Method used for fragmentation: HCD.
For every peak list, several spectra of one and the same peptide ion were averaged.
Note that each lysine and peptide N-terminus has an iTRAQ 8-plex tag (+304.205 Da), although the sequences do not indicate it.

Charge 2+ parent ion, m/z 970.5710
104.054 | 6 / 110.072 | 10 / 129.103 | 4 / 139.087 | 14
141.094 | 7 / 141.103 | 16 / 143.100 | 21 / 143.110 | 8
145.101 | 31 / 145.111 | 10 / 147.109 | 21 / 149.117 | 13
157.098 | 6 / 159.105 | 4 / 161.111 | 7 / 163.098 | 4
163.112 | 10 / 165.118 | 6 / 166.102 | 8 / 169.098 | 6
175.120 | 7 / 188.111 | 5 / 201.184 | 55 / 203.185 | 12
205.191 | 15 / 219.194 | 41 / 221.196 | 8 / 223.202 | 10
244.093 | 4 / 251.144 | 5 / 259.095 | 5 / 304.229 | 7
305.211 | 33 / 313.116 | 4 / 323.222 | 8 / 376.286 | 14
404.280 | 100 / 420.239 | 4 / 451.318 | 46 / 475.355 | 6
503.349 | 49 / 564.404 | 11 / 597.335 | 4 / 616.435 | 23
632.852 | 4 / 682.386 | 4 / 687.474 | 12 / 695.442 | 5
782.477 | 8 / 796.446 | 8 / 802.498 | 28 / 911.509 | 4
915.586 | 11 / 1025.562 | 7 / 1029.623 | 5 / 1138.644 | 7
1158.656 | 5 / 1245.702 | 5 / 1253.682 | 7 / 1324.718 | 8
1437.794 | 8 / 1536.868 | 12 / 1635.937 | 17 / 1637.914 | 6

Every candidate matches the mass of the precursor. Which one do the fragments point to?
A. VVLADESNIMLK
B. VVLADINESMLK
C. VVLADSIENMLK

B, sequence VVLADINESMLK.

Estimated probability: 0.99
Fragment annotation: 104.054 = imm M; 244.093 = internal NE; 305.211 = intact tag; 376.286 = a1; 404.280 = b1; 451.318 = y1; 475.355 = a2; 503.349 = b2; 564.404 = y2; 616.435 = b3; 687.474 = b4; 695.442 = y3; 782.477 = y4; 802.498 = b5; 911.509 = y5; 915.586 = b6; 1025.562 = y6; 1029.623 = b7; 1138.644 = y7; 1158.656 = b8; 1245.702 = b9; 1253.682 = y8; 1324.718 = y9; 1437.794 = y10; 1536.868 = y11